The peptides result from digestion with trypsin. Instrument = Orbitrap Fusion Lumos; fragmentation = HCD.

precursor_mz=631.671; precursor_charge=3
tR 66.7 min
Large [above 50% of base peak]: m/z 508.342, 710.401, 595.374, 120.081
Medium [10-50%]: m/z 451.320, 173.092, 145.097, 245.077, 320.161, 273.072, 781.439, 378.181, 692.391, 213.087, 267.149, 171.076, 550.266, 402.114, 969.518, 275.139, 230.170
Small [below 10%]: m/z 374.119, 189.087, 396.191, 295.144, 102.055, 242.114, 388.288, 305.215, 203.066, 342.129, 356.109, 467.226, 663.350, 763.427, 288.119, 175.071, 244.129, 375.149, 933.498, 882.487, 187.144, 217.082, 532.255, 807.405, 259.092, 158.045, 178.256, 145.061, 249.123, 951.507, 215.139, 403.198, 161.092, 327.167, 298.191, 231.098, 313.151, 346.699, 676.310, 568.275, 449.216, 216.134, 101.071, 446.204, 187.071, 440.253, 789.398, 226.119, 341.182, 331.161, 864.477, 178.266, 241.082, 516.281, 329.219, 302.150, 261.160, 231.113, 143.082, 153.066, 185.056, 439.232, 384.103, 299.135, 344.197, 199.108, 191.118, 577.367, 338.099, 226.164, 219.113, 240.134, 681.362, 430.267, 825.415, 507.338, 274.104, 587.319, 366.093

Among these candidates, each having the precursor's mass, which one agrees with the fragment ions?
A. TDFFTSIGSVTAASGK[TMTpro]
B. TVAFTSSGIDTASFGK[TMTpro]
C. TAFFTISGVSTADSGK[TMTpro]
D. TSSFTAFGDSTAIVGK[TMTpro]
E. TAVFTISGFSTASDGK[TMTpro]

(C)

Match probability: 0.99
Assigned peaks: 120.081 Imm-F | 145.061 int. SG | 145.097 a2 | 161.092 int. ST-CO | 171.076 int. ST-H2O | 173.092 b2 | 175.071 int. DS-CO | 185.056 int. DS-H2O | 187.071 int. AD | 187.144 int. TI-CO | 189.087 int. ST | 191.118 int. AF-CO | 203.066 int. DS | 215.139 int. TI | 219.113 int. AF | 226.119 int. SGV-H2O | 226.164 y1(2+) | 231.113 int. FT-H2O | 244.129 int. SGV | 249.123 int. FT | 267.149 int. FF-CO | 274.104 int. ADS | 288.119 int. TAD | 295.144 int. FF | 298.191 y3(2+) | 302.150 b3-H2O | 305.215 intact tag | 320.161 b3 | 331.161 int. SGVS | 346.699 y4-H2O(2+) | 375.149 int. STAD | 378.181 int. FFT-H2O | 396.191 int. FFT | 439.232 a4 | 449.216 b4-H2O | 451.320 y1 | 467.226 b4 | 508.342 y2 | 550.266 b5-H2O | 568.275 b5 | 577.367 y3-H2O | 595.374 y3 | 663.350 b6-H2O | 681.362 b6 | 692.391 y4-H2O | 710.401 y4 | 763.427 y5-H2O | 781.439 y5 | 807.405 b8-H2O | 825.415 b8 | 864.477 y6-H2O | 882.487 y6 | 951.507 y7-H2O | 969.518 y7